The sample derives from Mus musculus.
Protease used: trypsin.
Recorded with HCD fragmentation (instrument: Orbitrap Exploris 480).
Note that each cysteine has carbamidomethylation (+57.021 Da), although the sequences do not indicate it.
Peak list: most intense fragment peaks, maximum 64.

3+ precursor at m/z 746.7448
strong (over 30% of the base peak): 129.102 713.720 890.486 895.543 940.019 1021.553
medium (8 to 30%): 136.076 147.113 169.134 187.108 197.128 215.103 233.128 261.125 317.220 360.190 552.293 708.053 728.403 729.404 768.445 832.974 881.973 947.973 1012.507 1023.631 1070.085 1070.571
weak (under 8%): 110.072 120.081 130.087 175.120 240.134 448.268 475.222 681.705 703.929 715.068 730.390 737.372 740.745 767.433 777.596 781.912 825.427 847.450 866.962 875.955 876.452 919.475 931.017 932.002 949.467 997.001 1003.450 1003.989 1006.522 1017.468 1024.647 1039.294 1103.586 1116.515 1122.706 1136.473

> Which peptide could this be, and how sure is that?
VPYVDEEGNLVKPLRPN[Deamidated]GIK
How sure: high

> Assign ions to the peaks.
129.102,y(1)-H2O
130.087,y(1)-NH3
136.076,immonium Y
147.113,y(1)
169.134,a(2)
187.108,int. VD-CO
197.128,b(2)
215.103,int. VD
233.128,int. PY-CO
261.125,int. PY
317.220,y(3)
360.190,b(3)
448.268,y(8) 2+
475.222,int. PYVD
703.929,y(13) 2+
713.720,y(19) 3+
740.745,precursor-H2O 3+
768.445,y(14) 2+
832.974,y(15) 2+
881.973,y(16)-NH3 2+
890.486,y(16) 2+
895.543,y(8)
931.017,y(17)-H2O 2+
940.019,y(17) 2+
1003.450,b(9)
1021.553,y(18) 2+
1023.631,y(9)
1070.085,y(19) 2+
1116.515,b(10)
1122.706,y(10)